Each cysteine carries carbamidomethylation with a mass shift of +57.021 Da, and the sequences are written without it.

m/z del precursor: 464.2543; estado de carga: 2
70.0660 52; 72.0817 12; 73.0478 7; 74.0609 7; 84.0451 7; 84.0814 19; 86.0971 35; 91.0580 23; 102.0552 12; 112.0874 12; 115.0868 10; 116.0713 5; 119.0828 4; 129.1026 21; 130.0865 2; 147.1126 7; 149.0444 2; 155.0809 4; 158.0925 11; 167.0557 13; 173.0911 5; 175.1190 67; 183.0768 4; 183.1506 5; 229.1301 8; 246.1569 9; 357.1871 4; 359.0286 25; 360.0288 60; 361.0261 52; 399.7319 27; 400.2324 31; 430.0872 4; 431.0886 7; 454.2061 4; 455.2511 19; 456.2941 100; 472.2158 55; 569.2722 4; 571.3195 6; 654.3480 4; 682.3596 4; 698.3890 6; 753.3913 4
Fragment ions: y1 +R (175.1190); y2 +A (246.1569); y4 +PI (456.2941); y5 +D (571.3195); y7++ +AR (399.7319); b3 +EAR (357.1871); b4 +D (472.2158); b5 +P (569.2722); b6 +I (682.3596); b7 +A (753.3913); y1-NH3 (158.0925); y2-NH3 (229.1301); b2-H2O (183.0768); b4-H2O (454.2061); a1 (102.0552); a2 (173.0911); precursor-H2O++ (455.2511); immonium P (70.0660); immonium E-H2O (84.0451); immonium L/I (86.0971); immonium R-NH3 (112.0874)
Top hit: EARDPIAR - 0.99
Modified residues: none; Precursor error: +0.7 ppm; Matched intensity: 58%; Source protein: Stress-induced protein sti1 (LMXM_08_1110, E9AMI1)

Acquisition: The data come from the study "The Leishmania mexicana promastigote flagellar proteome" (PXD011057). The specimen is from Leishmania mexicana MHOM/GT/2001/U1103. Experimental condition: run type: fraction series; time: promastigote stage; material: deflagellated cell bodies; extract: detergent-soluble (1% octylglucoside supernatant); fraction: gel slice 3. Enzyme used for proteolysis: trypsin. Instrument: Q Exactive.